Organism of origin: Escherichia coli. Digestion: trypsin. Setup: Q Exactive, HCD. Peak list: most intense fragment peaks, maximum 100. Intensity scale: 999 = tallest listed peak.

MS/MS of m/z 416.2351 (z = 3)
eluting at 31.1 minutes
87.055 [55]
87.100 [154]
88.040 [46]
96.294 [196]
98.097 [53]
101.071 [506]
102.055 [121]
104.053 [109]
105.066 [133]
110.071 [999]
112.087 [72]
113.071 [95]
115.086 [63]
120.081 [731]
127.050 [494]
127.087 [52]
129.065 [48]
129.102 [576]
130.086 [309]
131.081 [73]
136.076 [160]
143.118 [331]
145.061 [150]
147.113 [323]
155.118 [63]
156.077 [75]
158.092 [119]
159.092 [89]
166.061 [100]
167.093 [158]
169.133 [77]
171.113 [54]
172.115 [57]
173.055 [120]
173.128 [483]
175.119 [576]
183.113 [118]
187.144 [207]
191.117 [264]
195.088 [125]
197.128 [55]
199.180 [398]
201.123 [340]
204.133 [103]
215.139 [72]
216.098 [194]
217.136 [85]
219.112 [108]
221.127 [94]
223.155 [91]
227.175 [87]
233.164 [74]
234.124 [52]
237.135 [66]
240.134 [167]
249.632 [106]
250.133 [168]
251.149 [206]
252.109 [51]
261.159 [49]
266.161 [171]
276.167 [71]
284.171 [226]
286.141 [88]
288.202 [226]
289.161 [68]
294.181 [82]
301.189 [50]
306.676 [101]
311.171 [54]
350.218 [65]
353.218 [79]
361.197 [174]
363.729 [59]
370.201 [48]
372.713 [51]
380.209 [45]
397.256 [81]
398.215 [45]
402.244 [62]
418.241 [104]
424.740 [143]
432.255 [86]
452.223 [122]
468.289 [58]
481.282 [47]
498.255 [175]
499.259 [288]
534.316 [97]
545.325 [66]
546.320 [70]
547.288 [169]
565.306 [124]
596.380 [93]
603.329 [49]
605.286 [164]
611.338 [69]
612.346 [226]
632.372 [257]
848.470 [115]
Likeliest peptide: GDLLSQVHIHK
Confidence: 99%
Chemical formula: C55H91N17O16 | Error: +0.4 ppm | Share of listed intensity explained: 26% | Bonds covered: 7 of 10 | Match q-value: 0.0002 | From protein: ATP-dependent DNA helicase DinG (dinG, P27296) | Protein positions: 602-612 | Observed mass: 1245.683 Da | Order not shown by the fragments: G1-D2, S5-V7
Marked peaks:
D immonium	88.040
Q immonium	101.071
H immonium	110.071
y1-H2O	129.102
y1-NH3	130.086
a2	145.061
y1	147.113
b2	173.055
y2-H2O	266.161
y2	284.171
b3	286.141
y6-NH3++	372.713
y3	397.256
y7++	424.740
y8++	481.282
y4	534.316
y7	848.470